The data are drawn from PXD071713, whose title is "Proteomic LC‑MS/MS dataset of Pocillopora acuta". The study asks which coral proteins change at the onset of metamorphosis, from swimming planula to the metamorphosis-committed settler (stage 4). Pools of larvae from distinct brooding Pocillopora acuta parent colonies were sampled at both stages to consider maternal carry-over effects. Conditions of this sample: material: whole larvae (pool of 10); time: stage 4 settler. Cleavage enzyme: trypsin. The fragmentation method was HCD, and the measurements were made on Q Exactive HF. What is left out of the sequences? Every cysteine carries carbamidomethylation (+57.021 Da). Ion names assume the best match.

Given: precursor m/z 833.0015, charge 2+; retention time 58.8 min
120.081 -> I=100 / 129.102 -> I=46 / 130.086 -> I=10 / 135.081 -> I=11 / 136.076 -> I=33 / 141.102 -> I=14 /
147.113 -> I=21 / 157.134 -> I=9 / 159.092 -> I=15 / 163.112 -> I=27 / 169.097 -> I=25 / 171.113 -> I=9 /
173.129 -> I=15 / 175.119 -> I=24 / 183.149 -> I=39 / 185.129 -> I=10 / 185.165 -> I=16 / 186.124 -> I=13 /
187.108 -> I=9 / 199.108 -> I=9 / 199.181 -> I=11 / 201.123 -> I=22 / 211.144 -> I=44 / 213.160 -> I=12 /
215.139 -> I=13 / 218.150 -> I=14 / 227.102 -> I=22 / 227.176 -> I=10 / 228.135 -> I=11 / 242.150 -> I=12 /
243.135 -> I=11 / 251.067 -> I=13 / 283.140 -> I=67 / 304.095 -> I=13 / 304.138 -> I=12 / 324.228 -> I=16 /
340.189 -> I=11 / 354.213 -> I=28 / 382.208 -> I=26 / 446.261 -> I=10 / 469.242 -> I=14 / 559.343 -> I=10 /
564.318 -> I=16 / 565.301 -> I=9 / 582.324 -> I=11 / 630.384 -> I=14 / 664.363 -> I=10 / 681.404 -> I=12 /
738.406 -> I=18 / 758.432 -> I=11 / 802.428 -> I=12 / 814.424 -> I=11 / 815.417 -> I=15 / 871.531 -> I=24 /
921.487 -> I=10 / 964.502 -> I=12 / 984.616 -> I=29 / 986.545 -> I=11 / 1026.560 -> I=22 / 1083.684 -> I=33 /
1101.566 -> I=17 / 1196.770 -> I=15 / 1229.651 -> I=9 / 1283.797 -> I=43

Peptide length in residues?
Its length is 16 residues.

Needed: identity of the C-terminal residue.
Lysine (K)

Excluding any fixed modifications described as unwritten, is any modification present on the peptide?
No reportable modification.

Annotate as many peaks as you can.
147.113 y_1
218.150 y_2
446.261 y_4
559.343 y_5
630.384 y_6
758.432 y_7
871.531 y_8
984.616 y_9
1083.684 y_10
1196.770 y_11
1283.797 y_12
169.097 b_2
283.140 b_3
382.208 b_4
469.242 b_5
582.324 b_6
681.404 b_7
129.102 y_1-H2O
130.086 y_1-NH3
201.123 y_2-NH3
564.318 b_6-H2O
565.301 b_6-NH3
664.363 b_7-NH3
141.102 a_2
354.213 a_4

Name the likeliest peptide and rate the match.
* PANVSLVILQALLDAK | 99%

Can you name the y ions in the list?
y1, y2, y4, y5, y6, y7, y8, y9, y10, y11 and y12.